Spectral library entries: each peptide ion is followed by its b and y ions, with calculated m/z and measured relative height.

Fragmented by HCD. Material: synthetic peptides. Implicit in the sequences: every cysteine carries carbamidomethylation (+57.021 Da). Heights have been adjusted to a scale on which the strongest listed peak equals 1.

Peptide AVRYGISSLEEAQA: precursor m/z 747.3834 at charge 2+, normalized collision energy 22
171.113 (0.030) <b2>
218.114 (0.520) <y2>
289.151 (0.230) <y3>
327.214 (0.140) <b3>
418.193 (0.120) <y4>
474.269 (0.030) <b9^2>
490.277 (0.050) <b4>
538.790 (0.210) <b10^2>
603.312 (0.720) <b11^2>
638.830 (0.740) <b12^2>
660.383 (0.280) <b6>
662.331 (0.020) <y12^2>
702.859 (1.000) <b13^2>
711.865 (0.010) <y13^2>
834.447 (0.110) <b8>
947.531 (0.280) <b9>
1004.490 (0.010) <y10>
1076.573 (0.350) <b10>
1167.553 (0.030) <y11>
1205.616 (0.350) <b11>
1276.653 (0.570) <b12>
1323.654 (0.020) <y12>

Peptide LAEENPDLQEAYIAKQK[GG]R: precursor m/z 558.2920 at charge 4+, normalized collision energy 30
175.119 (0.060) <y1>
185.128 (0.210) <b2>
314.171 (0.110) <b3>
337.209 (0.040) <y4^2>
372.727 (0.100) <y5^2>
417.257 (0.040) <y2>
429.269 (0.150) <y6^2>
443.214 (0.130) <b4>
487.944 (0.030) <y11^3>
510.801 (0.230) <y7^2>
545.315 (0.160) <y3>
546.320 (0.570) <y8^2>
557.257 (0.570) <b5>
558.637 (0.430) <y13^3>
596.651 (0.030) <y14^3>
610.841 (1.000) <y9^2>
673.410 (0.230) <y4>
674.870 (0.760) <y10^2>
731.412 (0.680) <y11^2>
744.448 (0.480) <y5>
769.336 (0.400) <b7>
788.926 (0.220) <y12^2>
837.452 (0.210) <y13^2>
857.532 (0.190) <y6>
882.420 (0.070) <b8>
894.474 (0.040) <y14^2>
1020.595 (0.130) <y7>
1091.632 (0.070) <y8>
1220.675 (0.050) <y9>

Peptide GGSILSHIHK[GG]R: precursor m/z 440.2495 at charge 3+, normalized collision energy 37
115.050 (0.120) <b2>
175.119 (0.230) <y1>
202.082 (0.090) <b3>
277.662 (0.050) <y3^2>
315.166 (0.010) <b4>
334.204 (0.050) <y4^2>
402.733 (0.480) <y5^2>
417.257 (0.230) <y2>
446.249 (0.490) <y6^2>
502.791 (0.400) <y7^2>
554.316 (1.000) <y3>
559.333 (0.060) <y8^2>
602.849 (0.020) <y9^2>
667.400 (0.660) <y4>
804.459 (0.130) <y5>
891.491 (0.160) <y6>
1004.575 (0.040) <y7>